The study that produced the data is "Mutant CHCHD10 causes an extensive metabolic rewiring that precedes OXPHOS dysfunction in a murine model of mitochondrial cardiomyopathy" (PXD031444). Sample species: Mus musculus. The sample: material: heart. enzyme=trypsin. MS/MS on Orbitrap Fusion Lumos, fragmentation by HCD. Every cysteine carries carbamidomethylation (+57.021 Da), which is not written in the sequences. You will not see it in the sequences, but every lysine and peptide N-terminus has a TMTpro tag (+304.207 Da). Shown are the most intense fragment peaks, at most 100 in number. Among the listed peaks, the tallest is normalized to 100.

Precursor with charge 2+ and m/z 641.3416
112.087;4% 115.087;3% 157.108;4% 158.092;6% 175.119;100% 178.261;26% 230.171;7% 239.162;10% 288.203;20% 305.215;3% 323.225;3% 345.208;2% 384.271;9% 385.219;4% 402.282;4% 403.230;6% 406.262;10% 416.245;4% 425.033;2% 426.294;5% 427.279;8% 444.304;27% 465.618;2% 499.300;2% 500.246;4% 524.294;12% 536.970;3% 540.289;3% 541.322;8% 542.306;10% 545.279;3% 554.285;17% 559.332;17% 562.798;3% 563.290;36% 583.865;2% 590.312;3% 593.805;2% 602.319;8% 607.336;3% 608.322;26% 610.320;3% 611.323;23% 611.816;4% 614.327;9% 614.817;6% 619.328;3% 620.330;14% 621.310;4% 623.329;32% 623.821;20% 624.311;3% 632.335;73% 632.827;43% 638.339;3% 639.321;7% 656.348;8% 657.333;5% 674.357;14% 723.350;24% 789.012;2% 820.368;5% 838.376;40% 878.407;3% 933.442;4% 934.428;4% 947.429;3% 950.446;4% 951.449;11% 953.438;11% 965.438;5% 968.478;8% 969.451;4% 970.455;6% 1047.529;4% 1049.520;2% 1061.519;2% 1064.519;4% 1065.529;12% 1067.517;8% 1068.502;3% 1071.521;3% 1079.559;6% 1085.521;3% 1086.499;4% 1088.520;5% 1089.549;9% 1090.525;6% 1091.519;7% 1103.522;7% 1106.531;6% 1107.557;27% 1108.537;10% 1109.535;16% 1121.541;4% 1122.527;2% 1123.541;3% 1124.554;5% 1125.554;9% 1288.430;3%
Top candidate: TSDDDLRR, very strong
Modifications: only the fixed ones
Calculated mass: 1280.6645 Da
Precursor mass error: +3.2 ppm
Bonds covered: 5 of 7
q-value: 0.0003
Observed mass: 1280.669 Da
Order not fixed by the main ion series: S2-D3, L6-R7
Interpreted peaks: [(112.087, "imm. R-NH3"), (157.108, "y1-H2O"), (158.092, "y1-NH3"), (175.119, "y1"), (305.215, "cleaved tag"), (385.219, "int. DLR"), (406.262, "b1"), (426.294, "y3-H2O"), (427.279, "y3-NH3"), (444.304, "y3"), (500.246, "int. DDLR"), (541.322, "y4-H2O"), (542.306, "y4-NH3"), (545.279, "b7-H2O²⁺"), (554.285, "b7²⁺"), (559.332, "y4"), (590.312, "b3-H2O"), (608.322, "b3"), (632.335, "precursor-H2O²⁺"), (632.827, "precursor-NH3²⁺"), (656.348, "y5-H2O"), (657.333, "y5-NH3"), (674.357, "y5"), (723.350, "b4"), (820.368, "b5-H2O"), (838.376, "b5"), (933.442, "b6-H2O"), (1079.559, "a7"), (1089.549, "b7-H2O"), (1090.525, "b7-NH3"), (1091.519, "b7-NH3 13C"), (1107.557, "b7")]